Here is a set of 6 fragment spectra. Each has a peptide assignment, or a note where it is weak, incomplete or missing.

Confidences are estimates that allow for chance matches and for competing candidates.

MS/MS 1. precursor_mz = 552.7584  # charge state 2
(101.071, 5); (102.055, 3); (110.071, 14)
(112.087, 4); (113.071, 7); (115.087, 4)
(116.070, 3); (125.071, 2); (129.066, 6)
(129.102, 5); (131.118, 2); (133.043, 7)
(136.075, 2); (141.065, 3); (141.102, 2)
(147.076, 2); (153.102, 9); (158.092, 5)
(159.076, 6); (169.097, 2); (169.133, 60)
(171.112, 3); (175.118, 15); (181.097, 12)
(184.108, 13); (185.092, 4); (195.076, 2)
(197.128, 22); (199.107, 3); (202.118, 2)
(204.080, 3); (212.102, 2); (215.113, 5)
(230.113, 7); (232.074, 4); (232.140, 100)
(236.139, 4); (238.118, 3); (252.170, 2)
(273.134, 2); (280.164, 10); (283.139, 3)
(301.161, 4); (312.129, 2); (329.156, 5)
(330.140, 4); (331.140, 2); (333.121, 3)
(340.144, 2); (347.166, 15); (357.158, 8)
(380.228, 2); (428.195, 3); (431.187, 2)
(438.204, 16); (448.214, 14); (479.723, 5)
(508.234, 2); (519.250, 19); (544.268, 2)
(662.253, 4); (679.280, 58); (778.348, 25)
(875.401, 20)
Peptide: AGTPVC[+57.0215]ATN[+0.9840]GR (0.99)
Matched intensity: 81%; Residues whose order the peaks leave open: A1-G2
Matched peaks:
(101.071, 5) (a(2)); (102.055, 3) (?); (110.071, 14) (?)
(112.087, 4) (imm. R-NH3); (113.071, 7) (?); (115.087, 4) (?)
(116.070, 3) (?); (125.071, 2) (?); (129.066, 6) (b(2))
(129.102, 5) (?); (131.118, 2) (?); (133.043, 7) (imm. C(cam))
(136.075, 2) (?); (141.065, 3) (internal GT-H2O); (141.102, 2) (?)
(147.076, 2) (?); (153.102, 9) (?); (158.092, 5) (y(1)-NH3)
(159.076, 6) (internal GT); (169.097, 2) (?); (169.133, 60) (internal PV-CO)
(171.112, 3) (internal TP-CO); (175.118, 15) (y(1)); (181.097, 12) (internal TP-H2O)
(184.108, 13) (?); (185.092, 4) (?); (195.076, 2) (?)
(197.128, 22) (internal PV); (199.107, 3) (internal TP); (202.118, 2) (a(3))
(204.080, 3) (internal C[+57.0215]A-CO); (212.102, 2) (b(3)-H2O); (215.113, 5) (y(2)-NH3)
(230.113, 7) (b(3)); (232.074, 4) (internal C[+57.0215]A); (232.140, 100) (y(2))
(236.139, 4) (?); (238.118, 3) (?); (252.170, 2) (?)
(273.134, 2) (?); (280.164, 10) (?); (283.139, 3) (?)
(301.161, 4) (?); (312.129, 2) (?); (329.156, 5) (y(3)-H2O)
(330.140, 4) (y(3)-NH3); (331.140, 2) (y(6)-H2O++); (333.121, 3) (internal C[+57.0215]AT)
(340.144, 2) (y(6)++); (347.166, 15) (y(3)); (357.158, 8) (internal PVC[+57.0215])
(380.228, 2) (?); (428.195, 3) (internal PVC[+57.0215]A); (431.187, 2) (y(4)-NH3)
(438.204, 16) (y(8)++); (448.214, 14) (y(4)); (479.723, 5) (y(9)-H2O++)
(508.234, 2) (y(10)-H2O++); (519.250, 19) (y(5)); (544.268, 2) (?)
(662.253, 4) (y(6)-NH3); (679.280, 58) (y(6)); (778.348, 25) (y(7))
(875.401, 20) (y(8))

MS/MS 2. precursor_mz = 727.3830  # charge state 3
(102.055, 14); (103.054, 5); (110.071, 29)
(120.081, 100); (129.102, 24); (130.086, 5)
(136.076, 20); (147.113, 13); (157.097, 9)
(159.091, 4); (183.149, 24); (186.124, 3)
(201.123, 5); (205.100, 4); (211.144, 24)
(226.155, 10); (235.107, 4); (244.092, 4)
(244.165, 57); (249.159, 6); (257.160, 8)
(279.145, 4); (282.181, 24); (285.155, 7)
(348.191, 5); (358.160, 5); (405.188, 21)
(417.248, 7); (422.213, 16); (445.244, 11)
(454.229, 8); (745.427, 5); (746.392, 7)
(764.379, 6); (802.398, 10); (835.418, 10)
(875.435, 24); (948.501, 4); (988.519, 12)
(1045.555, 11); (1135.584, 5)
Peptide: [+57.0215]-NLHPLNELFPLAYIEDPK (0.70)
Matched peaks:
(102.055, 14) (imm. E); (103.054, 5) (?); (110.071, 29) (imm. H)
(120.081, 100) (imm. F); (129.102, 24) (y(1)-H2O); (130.086, 5) (y(1)-NH3)
(136.076, 20) (imm. Y); (147.113, 13) (y(1)); (157.097, 9) (?)
(159.091, 4) (?); (183.149, 24) (internal PL-CO); (186.124, 3) (?)
(201.123, 5) (?); (205.100, 4) (?); (211.144, 24) (internal PL)
(226.155, 10) (y(2)-H2O); (235.107, 4) (internal AY); (244.092, 4) (internal NE)
(244.165, 57) (y(2)); (249.159, 6) (?); (257.160, 8) (a(2))
(279.145, 4) (?); (282.181, 24) (internal PLA); (285.155, 7) (b(2))
(348.191, 5) (internal LAY); (358.160, 5) (internal IED); (405.188, 21) (b(3)-NH3)
(417.248, 7) (?); (422.213, 16) (b(3)); (445.244, 11) (internal PLAY)
(454.229, 8) (internal PLNE); (745.427, 5) (?); (746.392, 7) (b(6))
(764.379, 6) (y(6)); (802.398, 10) (?); (835.418, 10) (y(7))
(875.435, 24) (b(7)); (948.501, 4) (y(8)); (988.519, 12) (b(8))
(1045.555, 11) (y(9)); (1135.584, 5) (b(9))

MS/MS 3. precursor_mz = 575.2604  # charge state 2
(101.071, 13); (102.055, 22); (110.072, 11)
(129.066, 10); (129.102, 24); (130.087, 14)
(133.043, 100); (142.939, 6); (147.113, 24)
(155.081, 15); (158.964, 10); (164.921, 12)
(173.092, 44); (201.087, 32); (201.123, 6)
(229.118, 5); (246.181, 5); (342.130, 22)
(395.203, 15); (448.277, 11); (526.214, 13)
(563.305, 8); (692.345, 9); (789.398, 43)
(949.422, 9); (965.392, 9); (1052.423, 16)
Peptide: AEC[+57.0215]PEDTTVK (0.99)
Matched intensity: 76%; Specificity: one end was not made by the enzyme; Residues whose order the peaks leave open: A1-E2
Matched peaks:
(101.071, 13) (?); (102.055, 22) (imm. E); (110.072, 11) (?)
(129.066, 10) (?); (129.102, 24) (y(1)-H2O); (130.087, 14) (y(1)-NH3)
(133.043, 100) (imm. C(cam)); (142.939, 6) (?); (147.113, 24) (y(1))
(155.081, 15) (?); (158.964, 10) (?); (164.921, 12) (?)
(173.092, 44) (a(2)); (201.087, 32) (b(2)); (201.123, 6) (internal TV)
(229.118, 5) (?); (246.181, 5) (y(2)); (342.130, 22) (internal PED)
(395.203, 15) (y(7)++); (448.277, 11) (y(4)); (526.214, 13) (?)
(563.305, 8) (y(5)); (692.345, 9) (y(6)); (789.398, 43) (y(7))
(949.422, 9) (y(8)); (965.392, 9) (?); (1052.423, 16) (?)

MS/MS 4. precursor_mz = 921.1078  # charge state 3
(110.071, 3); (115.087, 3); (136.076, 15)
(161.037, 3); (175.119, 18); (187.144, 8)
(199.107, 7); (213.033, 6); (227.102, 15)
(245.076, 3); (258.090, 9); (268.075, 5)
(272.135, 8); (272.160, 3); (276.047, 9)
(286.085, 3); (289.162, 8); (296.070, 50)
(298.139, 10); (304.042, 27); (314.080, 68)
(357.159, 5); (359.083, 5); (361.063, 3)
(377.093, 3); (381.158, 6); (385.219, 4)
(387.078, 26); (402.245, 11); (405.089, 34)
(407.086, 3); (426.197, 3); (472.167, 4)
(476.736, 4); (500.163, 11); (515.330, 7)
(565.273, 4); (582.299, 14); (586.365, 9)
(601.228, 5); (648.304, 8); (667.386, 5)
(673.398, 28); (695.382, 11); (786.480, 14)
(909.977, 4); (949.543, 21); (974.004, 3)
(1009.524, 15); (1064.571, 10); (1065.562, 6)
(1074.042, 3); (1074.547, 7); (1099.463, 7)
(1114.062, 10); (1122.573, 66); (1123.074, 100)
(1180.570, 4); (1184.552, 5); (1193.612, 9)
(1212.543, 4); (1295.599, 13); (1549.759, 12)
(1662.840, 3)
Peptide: no peptide assigned

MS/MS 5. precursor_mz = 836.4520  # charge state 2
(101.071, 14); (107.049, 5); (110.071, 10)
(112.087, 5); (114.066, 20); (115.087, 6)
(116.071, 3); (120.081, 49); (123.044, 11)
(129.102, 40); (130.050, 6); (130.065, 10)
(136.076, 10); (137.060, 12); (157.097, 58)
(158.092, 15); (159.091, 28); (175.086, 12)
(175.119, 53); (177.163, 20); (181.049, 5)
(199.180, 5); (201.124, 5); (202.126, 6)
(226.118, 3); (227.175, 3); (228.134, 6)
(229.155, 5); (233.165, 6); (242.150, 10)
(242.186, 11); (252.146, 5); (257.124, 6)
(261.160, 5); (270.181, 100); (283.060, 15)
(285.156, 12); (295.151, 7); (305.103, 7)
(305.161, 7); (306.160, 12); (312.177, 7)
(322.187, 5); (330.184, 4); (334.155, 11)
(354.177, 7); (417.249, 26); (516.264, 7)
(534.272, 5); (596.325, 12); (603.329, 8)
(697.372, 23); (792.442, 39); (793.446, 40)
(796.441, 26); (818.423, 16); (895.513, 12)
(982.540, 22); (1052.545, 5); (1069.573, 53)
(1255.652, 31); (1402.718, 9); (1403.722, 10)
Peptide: [+43.0058]-LIFWSSVVTGNLHR (0.90)
Matched intensity: 68%; Residues whose order the peaks leave open: G10-L12
Matched peaks:
(101.071, 14) (?); (107.049, 5) (?); (110.071, 10) (imm. H)
(112.087, 5) (imm. R-NH3); (114.066, 20) (?); (115.087, 6) (?)
(116.071, 3) (?); (120.081, 49) (imm. F); (123.044, 11) (?)
(129.102, 40) (a(1)); (130.050, 6) (?); (130.065, 10) (?)
(136.076, 10) (?); (137.060, 12) (?); (157.097, 58) (b(1))
(158.092, 15) (y(1)-NH3); (159.091, 28) (imm. W); (175.086, 12) (?)
(175.119, 53) (y(1)); (177.163, 20) (?); (181.049, 5) (?)
(199.180, 5) (?); (201.124, 5) (internal VT); (202.126, 6) (?)
(226.118, 3) (?); (227.175, 3) (?); (228.134, 6) (internal NL)
(229.155, 5) (?); (233.165, 6) (internal IF-CO); (242.150, 10) (?)
(242.186, 11) (a(2)); (252.146, 5) (?); (257.124, 6) (?)
(261.160, 5) (internal IF); (270.181, 100) (b(2)); (283.060, 15) (?)
(285.156, 12) (internal GNL); (295.151, 7) (y(2)-NH3); (305.103, 7) (?)
(305.161, 7) (?); (306.160, 12) (internal FW-CO); (312.177, 7) (y(2))
(322.187, 5) (?); (330.184, 4) (?); (334.155, 11) (internal FW)
(354.177, 7) (?); (417.249, 26) (b(3)); (516.264, 7) (?)
(534.272, 5) (internal IFWS); (596.325, 12) (y(5)); (603.329, 8) (b(4))
(697.372, 23) (y(6)); (792.442, 39) (?); (793.446, 40) (?)
(796.441, 26) (y(7)); (818.423, 16) (?); (895.513, 12) (y(8))
(982.540, 22) (y(9)); (1052.545, 5) (y(10)-NH3); (1069.573, 53) (y(10))
(1255.652, 31) (y(11)); (1402.718, 9) (y(12)); (1403.722, 10) (y(12) isotope)

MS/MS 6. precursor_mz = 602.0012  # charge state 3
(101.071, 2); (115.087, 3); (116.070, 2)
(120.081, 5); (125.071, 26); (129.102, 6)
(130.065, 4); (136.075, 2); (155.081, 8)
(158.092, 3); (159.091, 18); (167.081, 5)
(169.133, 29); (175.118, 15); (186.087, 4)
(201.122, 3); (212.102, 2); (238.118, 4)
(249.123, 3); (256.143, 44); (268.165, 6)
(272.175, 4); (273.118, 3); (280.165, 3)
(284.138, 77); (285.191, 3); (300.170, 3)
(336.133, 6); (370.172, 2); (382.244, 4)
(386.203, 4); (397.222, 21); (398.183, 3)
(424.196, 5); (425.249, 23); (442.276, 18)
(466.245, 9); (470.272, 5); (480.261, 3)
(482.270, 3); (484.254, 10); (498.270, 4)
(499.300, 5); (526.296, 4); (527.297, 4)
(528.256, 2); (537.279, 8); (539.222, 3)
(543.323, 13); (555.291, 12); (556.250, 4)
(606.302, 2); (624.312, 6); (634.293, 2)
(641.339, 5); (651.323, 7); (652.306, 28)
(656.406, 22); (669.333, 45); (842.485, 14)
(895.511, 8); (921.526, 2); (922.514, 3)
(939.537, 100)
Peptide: PWLSANPVPWITPGLR (0.99)
Matched intensity: 79%; Residues whose order the peaks leave open: P1-W2, P7-V8, P13-L15
Matched peaks:
(101.071, 2) (?); (115.087, 3) (?); (116.070, 2) (?)
(120.081, 5) (?); (125.071, 26) (?); (129.102, 6) (?)
(130.065, 4) (?); (136.075, 2) (?); (155.081, 8) (internal PG)
(158.092, 3) (y(1)-NH3); (159.091, 18) (imm. W); (167.081, 5) (?)
(169.133, 29) (?); (175.118, 15) (y(1)); (186.087, 4) (internal AN)
(201.122, 3) (internal LS); (212.102, 2) (internal NP); (238.118, 4) (?)
(249.123, 3) (?); (256.143, 44) (a(2)); (268.165, 6) (internal PGL)
(272.175, 4) (internal WL-CO); (273.118, 3) (internal SAN); (280.165, 3) (?)
(284.138, 77) (b(2)); (285.191, 3) (?); (300.170, 3) (internal WL)
(336.133, 6) (?); (370.172, 2) (internal SANP); (382.244, 4) (?)
(386.203, 4) (internal LSAN); (397.222, 21) (b(3)); (398.183, 3) (?)
(424.196, 5) (?); (425.249, 23) (y(4)-NH3); (442.276, 18) (y(4))
(466.245, 9) (b(4)-H2O); (470.272, 5) (y(8)++); (480.261, 3) (internal PVPW)
(482.270, 3) (?); (484.254, 10) (b(4)); (498.270, 4) (internal PWIT)
(499.300, 5) (?); (526.296, 4) (y(5)-NH3); (527.297, 4) (a(5))
(528.256, 2) (?); (537.279, 8) (b(5)-H2O); (539.222, 3) (?)
(543.323, 13) (y(5)); (555.291, 12) (b(5)); (556.250, 4) (?)
(606.302, 2) (?); (624.312, 6) (?); (634.293, 2) (?)
(641.339, 5) (a(6)); (651.323, 7) (b(6)-H2O); (652.306, 28) (b(6)-NH3)
(656.406, 22) (y(6)); (669.333, 45) (b(6)); (842.485, 14) (y(7))
(895.511, 8) (?); (921.526, 2) (y(8)-H2O); (922.514, 3) (y(8)-NH3)
(939.537, 100) (y(8))

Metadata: Species of origin: Rattus norvegicus. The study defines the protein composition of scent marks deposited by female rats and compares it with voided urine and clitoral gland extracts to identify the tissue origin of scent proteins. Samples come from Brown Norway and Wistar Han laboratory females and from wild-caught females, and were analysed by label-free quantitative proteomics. The peptides come from proteins digested with trypsin.